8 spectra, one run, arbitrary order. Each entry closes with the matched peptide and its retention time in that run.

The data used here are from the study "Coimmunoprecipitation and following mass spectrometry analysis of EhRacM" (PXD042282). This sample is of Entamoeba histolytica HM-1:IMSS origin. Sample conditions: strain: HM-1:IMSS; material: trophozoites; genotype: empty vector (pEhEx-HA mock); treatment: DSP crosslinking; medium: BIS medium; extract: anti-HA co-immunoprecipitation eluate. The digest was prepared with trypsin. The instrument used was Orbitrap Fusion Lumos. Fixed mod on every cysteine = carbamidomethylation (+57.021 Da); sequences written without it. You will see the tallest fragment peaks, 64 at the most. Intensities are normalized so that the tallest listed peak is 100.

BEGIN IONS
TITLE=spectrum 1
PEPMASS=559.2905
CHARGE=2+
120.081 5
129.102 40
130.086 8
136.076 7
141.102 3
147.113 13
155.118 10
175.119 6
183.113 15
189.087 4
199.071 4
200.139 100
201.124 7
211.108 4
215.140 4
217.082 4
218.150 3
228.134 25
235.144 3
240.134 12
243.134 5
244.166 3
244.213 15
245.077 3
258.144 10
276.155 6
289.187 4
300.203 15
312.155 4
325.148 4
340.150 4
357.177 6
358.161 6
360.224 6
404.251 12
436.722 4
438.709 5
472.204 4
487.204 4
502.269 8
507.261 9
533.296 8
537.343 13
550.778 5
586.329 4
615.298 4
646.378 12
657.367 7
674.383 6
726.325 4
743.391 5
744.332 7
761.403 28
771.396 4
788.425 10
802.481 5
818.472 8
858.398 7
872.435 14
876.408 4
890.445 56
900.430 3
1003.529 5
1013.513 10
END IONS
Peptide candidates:
  NLEDIEKEK (99%)
Fragment assignments:
* 147.113 = y1+
* 276.155 = y2+
* 404.251 = y3+
* 533.296 = y4+
* 646.378 = y5+
* 761.403 = y6+
* 890.445 = y7+
* 1003.529 = y8+
* 502.269 = y8++
* 228.134 = b2+
* 357.177 = b3+
* 472.204 = b4+
* 129.102 = y1-H2O+
* 130.086 = y1-NH3+
* 258.144 = y2-H2O+
* 743.391 = y6-H2O+
* 872.435 = y7-H2O+
* 436.722 = y7-H2O++
* 211.108 = b2-NH3+
* 340.150 = b3-NH3+
* 200.139 = a2+
* 550.778 = parent-NH3++
* 215.140 = internal LE-CO
* 243.134 = internal LE
* 245.077 = internal ED
* 358.161 = internal LED
* 487.204 = internal EDIE
Probably mixed in: ESINNSIAAAK, 2+, precursor 559.30. Ions: b2+ 217.082, y2+ 218.150, y3+ 289.187, y4+ 360.224, y7+ 674.383, y8+ 788.425
Eluted at 35.7 min

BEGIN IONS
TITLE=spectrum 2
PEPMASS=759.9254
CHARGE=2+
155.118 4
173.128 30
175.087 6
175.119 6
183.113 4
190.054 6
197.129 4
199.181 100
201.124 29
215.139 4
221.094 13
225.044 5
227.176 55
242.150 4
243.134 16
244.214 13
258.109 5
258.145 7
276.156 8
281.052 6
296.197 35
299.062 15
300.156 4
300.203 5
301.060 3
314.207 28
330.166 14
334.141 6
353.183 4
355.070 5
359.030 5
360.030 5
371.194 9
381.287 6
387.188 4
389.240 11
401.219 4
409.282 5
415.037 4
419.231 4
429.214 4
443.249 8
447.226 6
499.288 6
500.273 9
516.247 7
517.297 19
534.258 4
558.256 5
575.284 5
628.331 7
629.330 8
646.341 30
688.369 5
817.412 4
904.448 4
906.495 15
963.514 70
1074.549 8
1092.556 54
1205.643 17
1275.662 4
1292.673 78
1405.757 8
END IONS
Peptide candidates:
  ILSLEGFIEQLEK (99%)
Fragment assignments:
* 276.156 = y2+
* 389.240 = y3+
* 517.297 = y4+
* 646.341 = y5+
* 906.495 = y7+
* 963.514 = y8+
* 1092.556 = y9+
* 1205.643 = y10+
* 1292.673 = y11+
* 1405.757 = y12+
* 227.176 = b2+
* 314.207 = b3+
* 258.145 = y2-H2O+
* 499.288 = y4-H2O+
* 500.273 = y4-NH3+
* 628.331 = y5-H2O+
* 1074.549 = y9-H2O+
* 296.197 = b3-H2O+
* 409.282 = b4-H2O+
* 199.181 = a2+
* 173.128 = internal LS-CO
* 183.113 = internal LS-H2O
* 201.124 = internal LS
* 215.139 = internal LE-CO
* 242.150 = internal QL
* 243.134 = internal LE
* 258.109 = internal EQ
* 300.156 = internal LEG
* 330.166 = internal SLE
* 334.141 = internal EGF
* 353.183 = internal IEQ-H2O
* 371.194 = internal IEQ
* 387.188 = internal SLEG
* 443.249 = internal LSLE
* 447.226 = internal LEGF
Eluted at 90.7 min

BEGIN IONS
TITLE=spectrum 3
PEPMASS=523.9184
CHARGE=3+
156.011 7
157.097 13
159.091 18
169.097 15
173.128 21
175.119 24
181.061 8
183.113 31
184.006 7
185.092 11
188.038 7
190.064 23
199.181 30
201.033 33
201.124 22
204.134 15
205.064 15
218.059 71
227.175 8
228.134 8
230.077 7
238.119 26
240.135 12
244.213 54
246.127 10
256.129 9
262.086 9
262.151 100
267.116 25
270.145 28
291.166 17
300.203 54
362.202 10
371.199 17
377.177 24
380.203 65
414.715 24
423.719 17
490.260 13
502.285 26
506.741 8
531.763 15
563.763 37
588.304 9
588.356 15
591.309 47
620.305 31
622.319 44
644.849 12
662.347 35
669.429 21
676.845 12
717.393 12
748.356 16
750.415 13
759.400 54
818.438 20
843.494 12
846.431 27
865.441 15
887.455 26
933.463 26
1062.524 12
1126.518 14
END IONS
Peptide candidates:
  GCIINM[+15.9949]DKPYASGK (99%)
Fragment assignments:
* 204.134 = y2+
* 291.166 = y3+
* 362.202 = y4+
* 622.319 = y6+
* 750.415 = y7+
* 865.441 = y8+
* 506.741 = y9++
* 1126.518 = y10+
* 563.763 = y10++
* 620.305 = y11++
* 676.845 = y12++
* 218.059 = b2+
* 1062.524 = y10-CH4SO+
* 531.763 = y10-CH4SO++
* 588.304 = y11-CH4SO++
* 644.849 = y12-CH4SO++
* 748.356 = y13-NH3++
* 190.064 = a2+
Eluted at 36.5 min

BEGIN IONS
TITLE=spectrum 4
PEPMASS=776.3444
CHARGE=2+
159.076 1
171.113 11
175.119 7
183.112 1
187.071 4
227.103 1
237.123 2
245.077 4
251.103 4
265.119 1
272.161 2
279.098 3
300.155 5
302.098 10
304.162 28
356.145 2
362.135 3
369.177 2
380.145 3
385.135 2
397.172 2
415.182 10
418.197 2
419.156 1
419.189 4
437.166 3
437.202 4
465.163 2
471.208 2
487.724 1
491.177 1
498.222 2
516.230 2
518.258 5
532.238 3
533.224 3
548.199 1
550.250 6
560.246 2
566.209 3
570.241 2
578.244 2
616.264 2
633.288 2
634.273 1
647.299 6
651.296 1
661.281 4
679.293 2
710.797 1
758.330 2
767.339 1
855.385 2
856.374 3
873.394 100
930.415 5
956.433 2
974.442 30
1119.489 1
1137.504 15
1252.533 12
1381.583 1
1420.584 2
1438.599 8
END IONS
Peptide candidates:
  LGEDYTPEEVDER (99%)
Fragment assignments:
* 175.119 = y1+
* 304.162 = y2+
* 419.189 = y3+
* 518.258 = y4+
* 647.299 = y5+
* 873.394 = y7+
* 437.202 = y7++
* 974.442 = y8+
* 487.724 = y8++
* 1137.504 = y9+
* 1252.533 = y10+
* 1381.583 = y11+
* 1438.599 = y12+
* 171.113 = b2+
* 300.155 = b3+
* 415.182 = b4+
* 578.244 = b5+
* 679.293 = b6+
* 855.385 = y7-H2O+
* 856.374 = y7-NH3+
* 956.433 = y8-H2O+
* 1119.489 = y9-H2O+
* 1420.584 = y12-H2O+
* 710.797 = y12-H2O++
* 397.172 = b4-H2O+
* 661.281 = b6-H2O+
* 758.330 = b7-H2O+
* 272.161 = a3+
* 550.250 = a5+
* 651.296 = a6+
* 767.339 = parent-H2O++
* 159.076 = internal GE-CO
* 187.071 = internal GE
* 227.103 = internal PE
* 237.123 = internal YT-CO
* 245.077 = internal ED
* 251.103 = internal DY-CO
* 265.119 = internal YT
* 279.098 = internal DY
* 302.098 = internal GED
* 356.145 = internal PEE
* 362.135 = internal DYT-H2O
* 380.145 = internal DYT
* 465.163 = internal GEDY
* 570.241 = internal PEEVD
Eluted at 46.5 min

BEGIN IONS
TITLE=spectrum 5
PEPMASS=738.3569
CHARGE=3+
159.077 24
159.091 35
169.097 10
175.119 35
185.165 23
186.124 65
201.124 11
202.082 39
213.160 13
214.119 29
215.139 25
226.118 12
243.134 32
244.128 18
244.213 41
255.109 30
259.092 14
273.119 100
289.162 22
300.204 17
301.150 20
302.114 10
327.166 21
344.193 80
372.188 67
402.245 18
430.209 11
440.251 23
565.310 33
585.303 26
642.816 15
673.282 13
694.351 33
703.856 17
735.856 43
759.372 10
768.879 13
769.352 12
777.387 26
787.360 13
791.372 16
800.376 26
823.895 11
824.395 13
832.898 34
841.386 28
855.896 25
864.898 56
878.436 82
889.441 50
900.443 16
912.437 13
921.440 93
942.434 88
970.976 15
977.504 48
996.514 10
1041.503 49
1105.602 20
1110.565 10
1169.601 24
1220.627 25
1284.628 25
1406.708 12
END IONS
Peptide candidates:
  ASNVIEEWDKVTM[+15.9949]EYINR (99%)
Fragment assignments:
* 175.119 = y1+
* 289.162 = y2+
* 402.245 = y3+
* 565.310 = y4+
* 694.351 = y5+
* 841.386 = y6+
* 942.434 = y7+
* 1041.503 = y8+
* 1169.601 = y9+
* 585.303 = y9++
* 1284.628 = y10+
* 642.816 = y10++
* 735.856 = y11++
* 800.376 = y12++
* 864.898 = y13++
* 921.440 = y14++
* 970.976 = y15++
* 159.077 = b2+
* 273.119 = b3+
* 372.188 = b4+
* 777.387 = y6-CH4SO+
* 878.436 = y7-CH4SO+
* 977.504 = y8-CH4SO+
* 1105.602 = y9-CH4SO+
* 1220.627 = y10-CH4SO+
* 1406.708 = y11-CH4SO+
* 703.856 = y11-CH4SO++
* 791.372 = y12-H2O++
* 832.898 = y13-CH4SO++
* 855.896 = y13-H2O++
* 889.441 = y14-CH4SO++
* 912.437 = y14-H2O++
* 255.109 = b3-H2O+
* 344.193 = a4+
* 185.165 = internal VI-CO
* 186.124 = internal NV-CO
* 201.124 = internal VT
* 202.082 = internal SN
* 213.160 = internal VI
* 214.119 = internal NV
* 215.139 = internal IE-CO
* 243.134 = internal IE
* 244.128 = internal DK
* 259.092 = internal EE
* 301.150 = internal SNV
* 302.114 = internal WD
* 430.209 = internal WDK
* 159.091 = W immonium
Eluted at 79.5 min

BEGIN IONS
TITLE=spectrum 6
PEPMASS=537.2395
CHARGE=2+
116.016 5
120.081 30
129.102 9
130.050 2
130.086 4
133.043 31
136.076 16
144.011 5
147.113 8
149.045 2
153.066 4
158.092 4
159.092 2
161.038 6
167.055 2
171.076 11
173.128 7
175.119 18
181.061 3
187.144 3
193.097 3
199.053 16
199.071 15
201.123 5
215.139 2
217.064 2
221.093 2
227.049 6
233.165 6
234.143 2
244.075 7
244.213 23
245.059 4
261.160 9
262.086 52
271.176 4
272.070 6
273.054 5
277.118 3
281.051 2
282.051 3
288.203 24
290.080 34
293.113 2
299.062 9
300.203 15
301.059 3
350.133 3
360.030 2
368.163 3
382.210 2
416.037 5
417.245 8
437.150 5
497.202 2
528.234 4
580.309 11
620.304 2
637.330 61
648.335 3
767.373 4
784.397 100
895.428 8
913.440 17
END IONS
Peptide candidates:
  CEFGYELR (99%)
Fragment assignments:
* 175.119 = y1+
* 288.203 = y2+
* 417.245 = y3+
* 580.309 = y4+
* 637.330 = y5+
* 784.397 = y6+
* 913.440 = y7+
* 290.080 = b2+
* 437.150 = b3+
* 158.092 = y1-NH3+
* 271.176 = y2-NH3+
* 620.304 = y5-NH3+
* 767.373 = y6-NH3+
* 895.428 = y7-H2O+
* 272.070 = b2-H2O+
* 133.043 = a1+
* 262.086 = a2+
* 528.234 = parent-H2O++
* 193.097 = internal GY-CO
* 221.093 = internal GY
* 277.118 = internal EF
* 293.113 = internal YE
* 350.133 = internal GYE
* 368.163 = internal FGY
* 497.202 = internal EFGY
* 120.081 = F immonium
* 136.076 = Y immonium
Eluted at 53.4 min

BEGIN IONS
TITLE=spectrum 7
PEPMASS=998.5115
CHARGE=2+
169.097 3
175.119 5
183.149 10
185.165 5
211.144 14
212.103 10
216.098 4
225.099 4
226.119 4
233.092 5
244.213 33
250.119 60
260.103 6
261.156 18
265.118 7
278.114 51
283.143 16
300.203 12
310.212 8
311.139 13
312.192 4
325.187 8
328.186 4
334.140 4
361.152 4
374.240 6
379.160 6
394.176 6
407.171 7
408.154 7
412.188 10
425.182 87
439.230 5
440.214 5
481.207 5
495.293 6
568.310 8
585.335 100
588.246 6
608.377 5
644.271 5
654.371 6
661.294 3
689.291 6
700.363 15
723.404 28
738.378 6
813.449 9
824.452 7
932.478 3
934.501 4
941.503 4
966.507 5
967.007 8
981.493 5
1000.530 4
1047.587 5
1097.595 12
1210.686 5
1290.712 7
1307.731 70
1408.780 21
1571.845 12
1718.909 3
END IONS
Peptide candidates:
  NYFYTPLVGQLDPNINK (99%)
Fragment assignments:
* 261.156 = y2+
* 374.240 = y3+
* 585.335 = y5+
* 700.363 = y6+
* 813.449 = y7+
* 941.503 = y8+
* 1097.595 = y10+
* 1210.686 = y11+
* 1307.731 = y12+
* 654.371 = y12++
* 1408.780 = y13+
* 1571.845 = y14+
* 1718.909 = y15+
* 278.114 = b2+
* 425.182 = b3+
* 588.246 = b4+
* 689.291 = b5+
* 568.310 = y5-NH3+
* 981.493 = y9-NH3+
* 1290.712 = y12-NH3+
* 932.478 = y16-H2O++
* 260.103 = b2-H2O+
* 407.171 = b3-H2O+
* 408.154 = b3-NH3+
* 250.119 = a2+
* 661.294 = a5+
* 183.149 = internal PL-CO
* 211.144 = internal PL
* 212.103 = internal PN
* 265.118 = internal YT
* 283.143 = internal YF-CO
* 310.212 = internal PLV
* 311.139 = internal YF
* 312.192 = internal TPL
* 325.187 = internal PNI
* 394.176 = internal FYT-H2O
* 412.188 = internal FYT
* 439.230 = internal PNIN
* 440.214 = internal LDPN
* 495.293 = internal PLVGQ
* 608.377 = internal PLVGQL
Eluted at 78.2 min

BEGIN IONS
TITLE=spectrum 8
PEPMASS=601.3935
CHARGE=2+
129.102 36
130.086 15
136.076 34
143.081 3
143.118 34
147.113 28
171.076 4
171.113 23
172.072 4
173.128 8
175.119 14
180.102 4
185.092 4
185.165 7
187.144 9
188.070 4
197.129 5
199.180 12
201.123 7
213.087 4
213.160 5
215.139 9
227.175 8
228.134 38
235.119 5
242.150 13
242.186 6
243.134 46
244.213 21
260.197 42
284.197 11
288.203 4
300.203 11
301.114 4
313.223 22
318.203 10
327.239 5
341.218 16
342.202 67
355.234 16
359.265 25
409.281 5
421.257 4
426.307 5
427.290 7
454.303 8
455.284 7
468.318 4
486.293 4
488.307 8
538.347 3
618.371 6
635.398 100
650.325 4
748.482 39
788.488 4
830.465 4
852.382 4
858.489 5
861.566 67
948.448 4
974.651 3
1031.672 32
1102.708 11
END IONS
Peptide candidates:
  VAGILLPHIIR (99%)
Fragment assignments:
* 175.119 = y1+
* 288.203 = y2+
* 538.347 = y4+
* 635.398 = y5+
* 318.203 = y5++
* 748.482 = y6+
* 861.566 = y7+
* 974.651 = y8+
* 1031.672 = y9+
* 1102.708 = y10+
* 171.113 = b2+
* 228.134 = b3+
* 341.218 = b4+
* 454.303 = b5+
* 618.371 = y5-NH3+
* 143.118 = a2+
* 313.223 = a4+
* 426.307 = a5+
* 199.180 = internal IL-CO
* 227.175 = internal IL
* 235.119 = internal PH
* 242.150 = internal AGI
* 284.197 = internal GIL
* 355.234 = internal AGIL
Eluted at 66.7 min